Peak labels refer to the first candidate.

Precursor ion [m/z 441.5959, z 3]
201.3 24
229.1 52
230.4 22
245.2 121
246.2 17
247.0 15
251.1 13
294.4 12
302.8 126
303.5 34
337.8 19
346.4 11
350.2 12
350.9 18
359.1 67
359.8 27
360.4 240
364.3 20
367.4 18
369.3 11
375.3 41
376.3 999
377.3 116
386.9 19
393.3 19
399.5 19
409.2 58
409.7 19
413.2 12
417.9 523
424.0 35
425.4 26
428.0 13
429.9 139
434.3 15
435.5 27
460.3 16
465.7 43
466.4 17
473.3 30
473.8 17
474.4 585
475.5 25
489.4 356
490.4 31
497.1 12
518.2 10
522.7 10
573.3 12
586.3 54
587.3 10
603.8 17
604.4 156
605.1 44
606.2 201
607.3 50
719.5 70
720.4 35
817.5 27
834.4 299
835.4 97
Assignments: 376.3 -> y1 +K(tmt), 489.4 -> y2 +I, 245.2 -> y2++, 604.4 -> y3 +D, 302.8 -> y3++, 606.2 -> b3 +(tmt)-DFN, 719.5 -> b4 +L, 360.4 -> b4++, 834.4 -> b5 +D, 417.9 -> b5++, 474.4 -> b6++ +I, 377.3 -> y1 M+1, 490.4 -> y2 M+1, 607.3 -> b3 M+1, 720.4 -> b4 M+1, 835.4 -> b5 M+1
Ranked matches:
* (tmt)-DFNLDIK(tmt): 0.95
Modifications: a TMT 6/10/11-plex tag on the N-terminus and a TMT 6/10/11-plex tag on K7 | Formula: C55[13C]8H101N11[15N]2O17 | Precursor error: +0.8 ppm | Explained intensity: 77% | Observed mass: 1321.766 Da | Order taken from the database: D1-N3

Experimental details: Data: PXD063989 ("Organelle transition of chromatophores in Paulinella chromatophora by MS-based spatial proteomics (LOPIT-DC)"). Source species: Paulinella chromatophora. Sample conditions: material: cells; channels: 10 differential centrifugation fractions plus whole cell lysate. Proteolytic enzyme: trypsin. Mass spectrometer Orbitrap Fusion Lumos, fragmentation CID. Expect fragment mass errors of up to 0.5 m/z.